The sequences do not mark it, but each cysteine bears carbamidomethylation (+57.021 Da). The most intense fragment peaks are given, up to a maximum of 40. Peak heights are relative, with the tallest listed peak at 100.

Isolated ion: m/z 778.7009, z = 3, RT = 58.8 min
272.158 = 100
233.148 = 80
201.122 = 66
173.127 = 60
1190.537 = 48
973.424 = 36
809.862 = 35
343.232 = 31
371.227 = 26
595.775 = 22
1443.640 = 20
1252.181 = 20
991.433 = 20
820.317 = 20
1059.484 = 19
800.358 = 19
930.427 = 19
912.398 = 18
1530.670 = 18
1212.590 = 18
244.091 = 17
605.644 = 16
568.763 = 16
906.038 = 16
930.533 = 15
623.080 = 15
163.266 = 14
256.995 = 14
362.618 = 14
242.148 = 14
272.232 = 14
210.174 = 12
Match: SLAVCEESSARPGGESLQDQTL - 0.90
Formula: C94H156N28O39S
Mass error: +0.2 ppm
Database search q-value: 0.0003
Protein: Isoform 2 of cAMP-regulated phosphoprotein 21 (ARPP21, Q9UBL0-2)
Location: 68-89
Species: Homo sapiens
Observed mass: 2333.081 Da
Residues the ladder does not order: S1-L2, C5-R11, P12-E15, S16-Q20, T21-L22
Annotation: 173.127 -> a2, 201.122 -> b2, 233.148 -> y2, 242.148 -> LQ internal, 244.091 -> QD internal, 272.158 -> b3, 343.232 -> a4, 371.227 -> b4, 595.775 -> b11++, 800.358 -> b16-H2O++, 973.424 -> y18-H2O++, 1190.537 -> b11, 1530.670 -> b15

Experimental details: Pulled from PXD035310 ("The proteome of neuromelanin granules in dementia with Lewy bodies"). The biological source of the sample is Homo sapiens. Exploratory study of the proteome of neuromelanin granules and the surrounding substantia nigra tissue, isolated by laser microdissection from post-mortem brains of dementia with Lewy bodies cases and healthy controls. Global label-free data-dependent proteomics was validated by targeted parallel reaction monitoring. Peptides were generated by digestion with trypsin. MS2 spectra: HCD, acquired on Orbitrap Fusion Lumos.